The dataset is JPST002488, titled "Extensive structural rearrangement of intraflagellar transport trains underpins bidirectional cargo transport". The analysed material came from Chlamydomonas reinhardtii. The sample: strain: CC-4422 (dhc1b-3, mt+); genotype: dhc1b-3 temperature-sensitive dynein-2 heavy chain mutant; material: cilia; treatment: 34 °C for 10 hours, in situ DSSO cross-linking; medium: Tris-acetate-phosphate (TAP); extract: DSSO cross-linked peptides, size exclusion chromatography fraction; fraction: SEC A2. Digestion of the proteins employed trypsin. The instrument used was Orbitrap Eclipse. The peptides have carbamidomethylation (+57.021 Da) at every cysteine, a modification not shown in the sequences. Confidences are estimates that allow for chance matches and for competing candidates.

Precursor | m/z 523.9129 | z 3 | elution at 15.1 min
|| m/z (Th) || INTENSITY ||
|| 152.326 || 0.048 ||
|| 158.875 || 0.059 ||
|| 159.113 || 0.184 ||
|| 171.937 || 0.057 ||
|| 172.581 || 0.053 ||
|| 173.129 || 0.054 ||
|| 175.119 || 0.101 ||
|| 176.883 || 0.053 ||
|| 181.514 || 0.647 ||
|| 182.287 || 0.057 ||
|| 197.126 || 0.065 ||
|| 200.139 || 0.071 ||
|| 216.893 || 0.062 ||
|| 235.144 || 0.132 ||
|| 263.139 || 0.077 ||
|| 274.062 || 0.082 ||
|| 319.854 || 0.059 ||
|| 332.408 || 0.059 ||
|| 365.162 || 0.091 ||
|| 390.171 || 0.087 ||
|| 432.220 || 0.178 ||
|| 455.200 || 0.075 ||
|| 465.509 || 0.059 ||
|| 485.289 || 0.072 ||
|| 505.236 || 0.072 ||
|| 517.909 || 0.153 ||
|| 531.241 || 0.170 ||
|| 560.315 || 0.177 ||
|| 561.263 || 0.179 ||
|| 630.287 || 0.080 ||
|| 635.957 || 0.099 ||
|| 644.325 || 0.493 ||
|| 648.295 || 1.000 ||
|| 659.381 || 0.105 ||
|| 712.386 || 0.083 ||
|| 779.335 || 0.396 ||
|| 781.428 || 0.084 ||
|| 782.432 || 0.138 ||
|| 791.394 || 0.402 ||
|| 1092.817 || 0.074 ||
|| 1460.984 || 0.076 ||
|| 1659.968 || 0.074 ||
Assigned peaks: 648.295 is y5; 644.325 is b6; 791.394 is b7; 779.335 is y6; 561.263 is y4; 432.220 is y3; 531.241 is b5; 517.909 is parent-H2O^3+; 175.119 is y1; 390.171 is y6^2+; 630.287 is y5-H2O; 505.236 is b9^2+; 200.139 is b2
Rank 1: AKTDDIFMSEQER, probability 99%
Modifications: none | Monoisotopic mass: 1568.7141 Da | Precursor mass error: +1.8 ppm | Share of listed intensity explained: 53% | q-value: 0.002 | Source protein: Uncharacterized protein (CHLRE_02g145850v5, A8J0X0) | Position in protein: 438-450 | Organism: Chlamydomonas reinhardtii | Observed mass: 1568.717 Da | Order not fixed by the main ion series: A1-K2, T3-D5, Q11-E12